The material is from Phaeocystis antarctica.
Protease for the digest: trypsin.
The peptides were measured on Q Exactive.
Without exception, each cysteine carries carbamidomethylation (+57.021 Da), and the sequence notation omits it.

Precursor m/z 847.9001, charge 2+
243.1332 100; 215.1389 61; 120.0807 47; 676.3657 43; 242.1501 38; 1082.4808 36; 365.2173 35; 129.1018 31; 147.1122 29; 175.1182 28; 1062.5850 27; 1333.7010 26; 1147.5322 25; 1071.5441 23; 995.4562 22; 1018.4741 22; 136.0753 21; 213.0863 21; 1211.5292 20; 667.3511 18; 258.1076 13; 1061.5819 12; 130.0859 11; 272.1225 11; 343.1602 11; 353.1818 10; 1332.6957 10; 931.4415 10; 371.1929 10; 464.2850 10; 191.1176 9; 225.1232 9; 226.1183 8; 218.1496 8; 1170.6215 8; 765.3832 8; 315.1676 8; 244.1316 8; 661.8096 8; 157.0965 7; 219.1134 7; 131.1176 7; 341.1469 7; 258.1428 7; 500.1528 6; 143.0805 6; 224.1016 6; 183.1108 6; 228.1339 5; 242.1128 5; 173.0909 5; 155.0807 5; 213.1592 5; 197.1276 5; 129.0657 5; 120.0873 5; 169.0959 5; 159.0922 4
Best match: LELQESGDM(ox)PDVFAK
ID confidence: very strong
Formula: C73H115N17O27S
Error: -0.7 ppm
Intensity explained: 62%
Cleavages seen: 9 of 14
Protein: FACT complex subunit SSRP1 (PANT1444_LOCUS3342, A0A7S0E5U4)
Residues whose order the peaks leave open: L1-E2, L3-Q4, G7-M9, P10-D11
Peaks accounted for:
147.11: y1+
218.15: y2+
365.22: y3+
464.29: y4+
676.37: y6+
995.46: y9+
1082.48: y10+
1211.53: y11+
243.13: b2+
129.10: y1-H2O+
130.09: y1-NH3+
1147.53: y11-CH4SO+
225.12: b2-H2O+
215.14: a2+
191.12: FA-CO internal
213.09: PD internal
219.11: FA internal
242.15: LQ internal
258.11: QE internal
353.18: ELQ-H2O internal
371.19: ELQ internal
120.08: imm F